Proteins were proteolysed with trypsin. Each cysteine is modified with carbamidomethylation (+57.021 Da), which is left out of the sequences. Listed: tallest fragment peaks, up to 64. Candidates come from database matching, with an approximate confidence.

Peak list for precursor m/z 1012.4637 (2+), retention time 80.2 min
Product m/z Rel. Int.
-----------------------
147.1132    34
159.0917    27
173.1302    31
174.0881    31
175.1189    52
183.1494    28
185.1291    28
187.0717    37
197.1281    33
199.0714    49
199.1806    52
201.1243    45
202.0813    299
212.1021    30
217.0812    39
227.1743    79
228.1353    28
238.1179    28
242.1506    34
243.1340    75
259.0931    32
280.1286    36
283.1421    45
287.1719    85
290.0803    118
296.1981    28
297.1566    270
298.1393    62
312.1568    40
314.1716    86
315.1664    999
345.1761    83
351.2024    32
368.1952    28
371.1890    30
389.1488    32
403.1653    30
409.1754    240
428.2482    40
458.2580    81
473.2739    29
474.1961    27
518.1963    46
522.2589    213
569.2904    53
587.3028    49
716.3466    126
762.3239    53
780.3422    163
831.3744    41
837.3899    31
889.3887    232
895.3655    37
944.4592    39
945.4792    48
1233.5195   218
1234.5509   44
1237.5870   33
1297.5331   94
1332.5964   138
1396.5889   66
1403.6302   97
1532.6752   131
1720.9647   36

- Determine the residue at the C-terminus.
  Lysine, symbol K.

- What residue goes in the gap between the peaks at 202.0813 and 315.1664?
  The spacing of 113.0851 matches leucine or isoleucine (L/I), whose residue mass is 113.0841.

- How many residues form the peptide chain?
  Its length is 17 residues.

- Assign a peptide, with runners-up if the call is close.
  NSLIEAVCELDEELM[Oxidation]DK [confident]

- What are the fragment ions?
  y1+ (147.1132) | a2+ (174.0881) | internal LI-CO (199.1806) | internal SL (201.1243) | b2+ (202.0813) | internal LI (227.1743) | internal IE (243.1340) | internal EE (259.0931) | a3+ (287.1719) | internal CE (290.0803) | b3-H2O+ (297.1566) | b3-NH3+ (298.1393) | internal IEA (314.1716) | b3+ (315.1664) | y3-CH4SO+ (345.1761) | internal VCE (389.1488) | internal CEL (403.1653) | y3+ (409.1754) | b4+ (428.2482) | y4-CH4SO+ (458.2580) | y4+ (522.2589) | y5-CH4SO+ (587.3028) | y6-CH4SO+ (716.3466) | y6-H2O+ (762.3239) | y6+ (780.3422) | y7-CH4SO+ (831.3744) | y7+ (895.3655) | y8-CH4SO+ (944.4592) | y10+ (1297.5331) | y11-CH4SO+ (1332.5964) | y11+ (1396.5889) | y12-CH4SO+ (1403.6302) | y13-CH4SO+ (1532.6752)

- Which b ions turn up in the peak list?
  b2, b3 and b4.

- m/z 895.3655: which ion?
  Peak m/z 895.3655 -> y7+: the last 7 residues (DEELMDK), charge 1+.

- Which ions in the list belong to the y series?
  y1, y3, y4, y6, y7, y10 and y11.

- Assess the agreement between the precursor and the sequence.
  Theory gives m/z 1012.4636; the error is then +0.1 ppm.